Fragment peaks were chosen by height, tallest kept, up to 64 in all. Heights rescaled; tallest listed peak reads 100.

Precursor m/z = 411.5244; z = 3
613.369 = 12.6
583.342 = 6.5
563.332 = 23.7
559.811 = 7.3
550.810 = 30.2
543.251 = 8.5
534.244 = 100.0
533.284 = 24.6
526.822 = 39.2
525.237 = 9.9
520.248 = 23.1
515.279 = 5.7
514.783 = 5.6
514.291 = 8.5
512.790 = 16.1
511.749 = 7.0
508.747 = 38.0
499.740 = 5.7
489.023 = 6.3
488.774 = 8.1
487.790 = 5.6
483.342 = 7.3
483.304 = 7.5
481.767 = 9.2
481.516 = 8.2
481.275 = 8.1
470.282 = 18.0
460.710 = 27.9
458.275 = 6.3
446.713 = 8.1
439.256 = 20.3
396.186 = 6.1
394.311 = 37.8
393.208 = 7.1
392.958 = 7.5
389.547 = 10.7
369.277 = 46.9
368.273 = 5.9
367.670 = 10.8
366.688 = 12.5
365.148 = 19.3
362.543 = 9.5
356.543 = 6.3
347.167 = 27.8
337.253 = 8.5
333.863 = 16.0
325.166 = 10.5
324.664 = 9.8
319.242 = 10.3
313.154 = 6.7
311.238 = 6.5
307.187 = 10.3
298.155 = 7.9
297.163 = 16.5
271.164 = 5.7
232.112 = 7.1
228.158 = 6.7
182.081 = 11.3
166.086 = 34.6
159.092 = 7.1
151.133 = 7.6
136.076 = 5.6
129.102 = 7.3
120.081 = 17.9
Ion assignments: imm. F = 120.081, imm. W = 159.092, y1 = 166.086, y2 = 313.154, b6(2+) = 367.670, b7(2+) = 460.710, y7-H2O(2+) = 499.740, y7(2+) = 508.747, b8-H2O(2+) = 525.237, b8(2+) = 534.244
Peptide call: SEHSRHWFF [0.99]
Modifications: none | Formula: C58H73N17O14 | Precursor error: -0.7 ppm | Cleavages seen: 4 of 8 | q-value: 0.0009 | Protein's organism: Homo sapiens | Neutral mass: 1231.551 Da | Residues the ladder does not order: S1-E2, H3-H6

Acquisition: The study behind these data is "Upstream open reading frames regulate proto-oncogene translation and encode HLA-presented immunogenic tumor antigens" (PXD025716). Biological source: Homo sapiens. Sample details: material: CD34-enriched hematopoietic progenitor cells from mobilized blood; clinical group: benign (no hematological malignancy); extract: HLA class I peptides (W6/32 immunoaffinity); method: nano-LC-MS/MS, Orbitrap Fusion Lumos, CID, positive. Prep note: protease digestion skipped. Fragmentation mode: CID.